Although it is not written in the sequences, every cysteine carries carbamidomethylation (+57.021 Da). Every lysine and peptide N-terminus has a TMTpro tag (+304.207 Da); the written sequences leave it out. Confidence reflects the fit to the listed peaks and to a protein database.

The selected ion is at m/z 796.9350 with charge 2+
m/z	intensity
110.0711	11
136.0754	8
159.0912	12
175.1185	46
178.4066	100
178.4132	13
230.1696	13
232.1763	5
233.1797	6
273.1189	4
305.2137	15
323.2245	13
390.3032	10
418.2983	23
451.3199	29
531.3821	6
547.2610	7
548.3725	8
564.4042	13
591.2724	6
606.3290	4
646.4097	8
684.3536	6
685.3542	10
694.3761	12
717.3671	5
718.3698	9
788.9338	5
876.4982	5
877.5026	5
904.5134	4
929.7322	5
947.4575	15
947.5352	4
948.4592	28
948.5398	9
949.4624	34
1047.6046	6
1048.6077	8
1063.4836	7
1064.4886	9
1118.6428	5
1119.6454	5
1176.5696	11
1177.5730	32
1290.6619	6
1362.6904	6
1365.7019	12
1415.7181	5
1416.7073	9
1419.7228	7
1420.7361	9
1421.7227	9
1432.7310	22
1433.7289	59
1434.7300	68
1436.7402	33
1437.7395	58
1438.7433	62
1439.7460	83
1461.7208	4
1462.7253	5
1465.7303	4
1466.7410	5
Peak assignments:
- y1 +R, 175.1185
- y4 +AWD, 547.2610
- y6 +AV, 717.3671
- y8 +TE, 947.4575
- b1 +I, 418.2983
- b2 +L, 531.3821
- b3 +D, 646.4097
- b5 +TE, 876.4982
- b6 +A, 947.5352
- y2-NH3, 273.1189
- a1, 390.3032
- Imm-W, 159.0912
- cleaved tag, 305.2137
- b5 M+1, 877.5026
Peptide call: ILDTEAVAWDR
Posterior probability: 85%
Monoisotopic mass: 1591.8531 Da
Share of listed intensity explained: 16%
Bonds covered: 7 of 10
Source protein: DNA ligase 1 (LIG1, P18858)
Position in protein: 617-627
Cleavage: one end was not made by the enzyme
Order not shown by the fragments: T4-E5, A8-D10

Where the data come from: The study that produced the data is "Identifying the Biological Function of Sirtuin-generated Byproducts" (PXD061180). The sample was sourced from Homo sapiens. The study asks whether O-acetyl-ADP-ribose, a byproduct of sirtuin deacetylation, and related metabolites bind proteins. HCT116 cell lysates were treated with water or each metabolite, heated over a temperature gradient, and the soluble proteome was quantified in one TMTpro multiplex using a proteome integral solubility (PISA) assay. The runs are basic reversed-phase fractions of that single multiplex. Conditions of this sample: strain: HCT116; material: cell lysate; extract: soluble fraction after 48-58 °C heat gradient; multiplexed treatments: water control, O-acetyl-ADP-ribose, ADP-ribose, nicotinamide, NAD, AMP (1 mM each). enzyme=trypsin. Mass spectrometer Orbitrap Fusion Lumos, fragmentation HCD.